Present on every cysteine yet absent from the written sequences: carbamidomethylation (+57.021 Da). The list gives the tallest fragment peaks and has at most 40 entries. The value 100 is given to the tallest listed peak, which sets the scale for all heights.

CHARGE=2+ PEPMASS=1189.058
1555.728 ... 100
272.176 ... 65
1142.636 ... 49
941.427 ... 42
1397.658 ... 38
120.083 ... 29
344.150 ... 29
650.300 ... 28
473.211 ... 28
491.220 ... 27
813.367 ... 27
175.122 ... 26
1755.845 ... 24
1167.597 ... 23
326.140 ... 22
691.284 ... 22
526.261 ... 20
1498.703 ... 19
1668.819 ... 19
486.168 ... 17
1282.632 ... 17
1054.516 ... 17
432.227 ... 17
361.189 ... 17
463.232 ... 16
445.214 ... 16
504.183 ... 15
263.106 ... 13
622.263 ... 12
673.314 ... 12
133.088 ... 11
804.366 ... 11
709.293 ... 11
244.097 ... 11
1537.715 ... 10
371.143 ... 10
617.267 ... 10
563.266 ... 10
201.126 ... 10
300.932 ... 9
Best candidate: EVDFMSIGTN(+0.98)DLIQYSMAADR
Match probability: 99%
Mods: deamidation on N10; Elemental formula: C101H157N25O37S2; Explained intensity: 71%; Bond coverage: 17 of 20; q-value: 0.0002; Observed mass: 2376.101 Da
Explained peaks:
1555.728 ... 100 <y14>
272.176 ... 65 <unassigned>
1142.636 ... 49 <unassigned>
941.427 ... 42 <y8>
1397.658 ... 38 <y12>
120.083 ... 29 <F immonium>
344.150 ... 29 <b3>
650.300 ... 28 <y6>
473.211 ... 28 <b4-H2O>
491.220 ... 27 <b4>
813.367 ... 27 <y7>
175.122 ... 26 <y1>
1755.845 ... 24 <y16>
1167.597 ... 23 <y10>
326.140 ... 22 <b3-H2O>
691.284 ... 22 <b6-H2O>
526.261 ... 20 <unassigned>
1498.703 ... 19 <y13>
1668.819 ... 19 <y15>
486.168 ... 17 <unassigned>
1282.632 ... 17 <y11>
1054.516 ... 17 <y9>
432.227 ... 17 <y4>
361.189 ... 17 <y3>
463.232 ... 16 <unassigned>
445.214 ... 16 <unassigned>
504.183 ... 15 <unassigned>
263.106 ... 13 <DF internal>
622.263 ... 12 <b5>
673.314 ... 12 <unassigned>
133.088 ... 11 <unassigned>
804.366 ... 11 <b7-H2O>
709.293 ... 11 <b6>
244.097 ... 11 <unassigned>
1537.715 ... 10 <y14-H2O>
371.143 ... 10 <unassigned>
617.267 ... 10 <unassigned>
563.266 ... 10 <y5>
201.126 ... 10 <a2>
300.932 ... 9 <unassigned>

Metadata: Sample details: material: bacterial cells; medium: meat simulation medium; time: exponential growth phase. Protease: trypsin. Instrument used: Q Exactive HF-X. Fragmentation used: HCD.